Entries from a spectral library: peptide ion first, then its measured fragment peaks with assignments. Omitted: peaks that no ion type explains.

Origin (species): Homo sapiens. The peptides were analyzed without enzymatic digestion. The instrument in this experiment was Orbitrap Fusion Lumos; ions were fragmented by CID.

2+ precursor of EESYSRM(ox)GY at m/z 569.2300
629.270 / 1.00 y5, 938.364 / 0.36 b8-H2O, 542.242 / 0.34 y4, 440.187 / 0.32 y7 2+, 734.312 / 0.29 b6-H2O, 879.367 / 0.25 y7, 881.343 / 0.24 b7-H2O, 396.669 / 0.20 y6 2+, 386.137 / 0.20 y3, 491.176 / 0.18 b4-H2O,
239.102 / 0.15 y2, 792.335 / 0.13 y6, 328.113 / 0.13 b3-H2O, 578.207 / 0.12 b5-H2O, 182.081 / 0.06 y1, 537.227 / 0.06 precursor-CH4SO 2+
Est. probability: 99%

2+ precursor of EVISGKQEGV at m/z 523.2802
704.357 / 1.00 y7, 409.224 / 0.45 y8 2+, 617.325 / 0.44 y6, 817.441 / 0.34 y8, 324.191 / 0.22 b3-H2O, 201.123 / 0.19 a2, 853.441 / 0.16 b8-H2O, 411.223 / 0.16 b4-H2O, 910.462 / 0.12 b9-H2O, 229.118 / 0.11 b2,
560.303 / 0.09 y5, 686.347 / 0.09 y7-H2O, 342.201 / 0.08 b3, 871.452 / 0.07 b8, 352.681 / 0.06 y7 2+, 724.399 / 0.06 b7-H2O, 429.234 / 0.06 b4, 455.735 / 0.05 b9-H2O 2+, 175.108 / 0.05 y2, 400.218 / 0.04 y8-H2O 2+,
464.736 / 0.04 b9 2+, 211.107 / 0.04 b2-H2O, 742.407 / 0.03 b7, 596.338 / 0.03 b6-H2O, 304.150 / 0.03 y3
Est. probability: 99%